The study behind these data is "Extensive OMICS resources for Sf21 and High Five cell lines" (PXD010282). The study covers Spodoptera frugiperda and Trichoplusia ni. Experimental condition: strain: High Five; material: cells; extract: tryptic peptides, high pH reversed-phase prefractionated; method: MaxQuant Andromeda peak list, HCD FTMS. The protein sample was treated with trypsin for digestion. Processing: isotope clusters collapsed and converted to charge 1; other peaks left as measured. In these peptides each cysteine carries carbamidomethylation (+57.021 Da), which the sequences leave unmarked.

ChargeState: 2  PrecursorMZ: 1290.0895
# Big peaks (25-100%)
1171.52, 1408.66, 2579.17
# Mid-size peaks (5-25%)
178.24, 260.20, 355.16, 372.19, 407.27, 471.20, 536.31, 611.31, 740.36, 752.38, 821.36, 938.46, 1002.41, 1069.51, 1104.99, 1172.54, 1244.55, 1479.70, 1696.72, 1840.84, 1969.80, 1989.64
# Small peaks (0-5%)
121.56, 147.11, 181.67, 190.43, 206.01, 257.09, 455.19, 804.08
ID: KDQPAAEGSSEAPQNMWSEEFIK
Reliability: near certain
Runners-up: -
Modified residues: none | Chemical formula: C111H167N29O40S | Theoretical neutral mass: 2578.1646 Da | Error: -0.1 ppm | Bond coverage: 12 of 22 | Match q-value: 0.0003 | Taxon: Trichoplusia ni | Measured neutral mass: 2578.164 Da
Peak annotations: precursor (2579.17), y11 (1408.66), b12 (1171.52), b7 (740.36), y7 (938.46), y6 (752.38), y12 (1479.70), b3 (372.19), b6 (611.31), y8 (1069.51), y2 (260.20), internal-PQNM (471.20), b16++ (821.36), y4 (536.31), b3-NH3 (355.16), y3 (407.27), y1 (147.11)